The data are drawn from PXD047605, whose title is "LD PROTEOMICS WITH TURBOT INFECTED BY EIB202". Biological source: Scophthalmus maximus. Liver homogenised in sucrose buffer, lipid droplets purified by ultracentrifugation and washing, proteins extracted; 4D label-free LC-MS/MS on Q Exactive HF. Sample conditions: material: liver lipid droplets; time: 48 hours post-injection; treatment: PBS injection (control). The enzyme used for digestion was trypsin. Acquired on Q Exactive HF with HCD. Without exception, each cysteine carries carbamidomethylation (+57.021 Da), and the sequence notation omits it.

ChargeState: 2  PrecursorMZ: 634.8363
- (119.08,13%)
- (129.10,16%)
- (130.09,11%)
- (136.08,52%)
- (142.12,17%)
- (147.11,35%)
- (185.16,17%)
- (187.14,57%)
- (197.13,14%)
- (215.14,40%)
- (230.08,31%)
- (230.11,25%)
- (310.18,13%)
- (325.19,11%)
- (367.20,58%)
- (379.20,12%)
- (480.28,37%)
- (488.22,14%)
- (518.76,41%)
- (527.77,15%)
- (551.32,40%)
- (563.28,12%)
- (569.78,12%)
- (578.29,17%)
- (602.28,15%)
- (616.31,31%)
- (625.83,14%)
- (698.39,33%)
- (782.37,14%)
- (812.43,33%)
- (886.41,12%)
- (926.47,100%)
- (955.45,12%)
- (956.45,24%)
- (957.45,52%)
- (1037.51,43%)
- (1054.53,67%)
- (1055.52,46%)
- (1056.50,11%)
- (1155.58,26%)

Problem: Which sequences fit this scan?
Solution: LTQNNFALGYK, probability 99%

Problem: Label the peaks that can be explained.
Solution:
129.10,y1-H2O
130.09,y1-NH3
136.08,imm. Y
147.11,y1
187.14,a2
197.13,b2-H2O
215.14,b2
230.11,internal-TQ
310.18,y2
325.19,b3-H2O
367.20,y3
480.28,y4
527.77,y9++
551.32,y5
569.78,y10-NH3++
578.29,y10++
625.83,parent-H2O++
698.39,y6
812.43,y7
926.47,y8
1037.51,y9-NH3
1054.53,y9
1155.58,y10